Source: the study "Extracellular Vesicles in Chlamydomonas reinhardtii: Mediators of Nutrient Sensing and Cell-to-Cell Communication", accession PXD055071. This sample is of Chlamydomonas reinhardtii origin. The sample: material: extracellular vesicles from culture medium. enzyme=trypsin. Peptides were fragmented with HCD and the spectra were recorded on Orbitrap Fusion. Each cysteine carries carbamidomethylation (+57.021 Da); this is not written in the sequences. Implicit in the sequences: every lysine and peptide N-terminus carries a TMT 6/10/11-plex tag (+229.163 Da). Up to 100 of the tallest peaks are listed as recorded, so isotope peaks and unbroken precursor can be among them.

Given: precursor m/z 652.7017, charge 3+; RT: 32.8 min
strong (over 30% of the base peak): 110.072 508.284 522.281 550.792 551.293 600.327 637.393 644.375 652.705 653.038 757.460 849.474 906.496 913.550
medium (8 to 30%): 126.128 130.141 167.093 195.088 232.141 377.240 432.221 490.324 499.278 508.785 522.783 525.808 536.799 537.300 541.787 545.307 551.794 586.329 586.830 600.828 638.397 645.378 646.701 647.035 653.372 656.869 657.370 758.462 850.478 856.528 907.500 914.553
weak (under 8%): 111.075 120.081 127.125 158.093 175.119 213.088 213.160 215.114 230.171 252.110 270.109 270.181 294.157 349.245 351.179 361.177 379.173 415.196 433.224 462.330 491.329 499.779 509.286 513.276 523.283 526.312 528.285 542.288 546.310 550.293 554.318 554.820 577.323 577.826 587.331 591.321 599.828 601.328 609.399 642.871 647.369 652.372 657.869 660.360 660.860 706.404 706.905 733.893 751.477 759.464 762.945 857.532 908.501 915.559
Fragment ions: 175.119 y1 +R, 232.141 y2 +G, 432.221 y4 +AE, 545.307 y5 +L, 644.375 y6 +V, 757.460 y7 +I, 856.528 y8 +V, 913.550 y9 +G, 525.808 y10++ +H, 554.318 y11++ +G, 660.360 y13++ +PD, 733.893 y14++ +F, 377.240 b1 +F, 490.324 b2 +I, 637.393 b3 +F, 849.474 b5 +PD, 906.496 b6 +G, 522.281 b7++ +H, 550.792 b8++ +G, 600.327 b9++ +V, 656.869 b10++ +I, 706.404 b11++ +V, 762.945 b12++ +L, 158.093 y1-NH3, 215.114 y2-NH3, 415.196 y4-NH3, 528.285 y5-NH3, 513.276 b7-H2O++, 541.787 b8-H2O++, 591.321 b9-H2O++, 349.245 a1, 462.330 a2, 609.399 a3, 646.701 p-H2O+++, 652.705 p+++, 167.093 GH-CO internal, 195.088 GH internal, 213.088 PD internal, 213.160 VI internal, 252.110 GHG internal, 270.109 PDG internal, 270.181 GVI internal, 294.157 HGV internal, 351.179 GHGV internal, 110.072 imm. H, 120.081 imm. F, 230.171 tag ion, 126.128 reporter ion, 127.125 reporter ion, 130.141 reporter ion, 111.075 imm. H M+1, 433.224 y4 M+1, 491.329 b2 M+1, 522.783 b7++ M+1, 523.283 b7++ M+2, 526.312 y10++ M+1, 542.288 b8-H2O++ M+1, 546.310 y5 M+1, 551.293 b8++ M+1, 551.794 b8++ M+2, 554.820 y11++ M+1, 600.828 b9++ M+1, 601.328 b9++ M+2, 638.397 b3 M+1, 645.378 y6 M+1, 647.035 p-H2O+++ M+1, 647.369 p-H2O+++ M+2, 653.038 p+++ M+1, 653.372 p+++ M+2, 657.370 b10++ M+1, 657.869 b10++ M+2, 660.860 y13++ M+1, 706.905 b11++ M+1, 758.462 y7 M+1, 759.464 y7 M+2, 850.478 b5 M+1, 857.532 y8 M+1, 907.500 b6 M+1, 908.501 b6 M+2, 914.553 y9 M+1, 915.559 y9 M+2
Rank 1: FIFPDGHGVIVLAEGR - near certain
Elemental formula: C89[13C]4H143N22[15N]O23; Precursor error: +0.1 ppm; Bond coverage: 13 of 15; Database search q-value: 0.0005; Species: Chlamydomonas reinhardtii; Observed mass: 1955.083 Da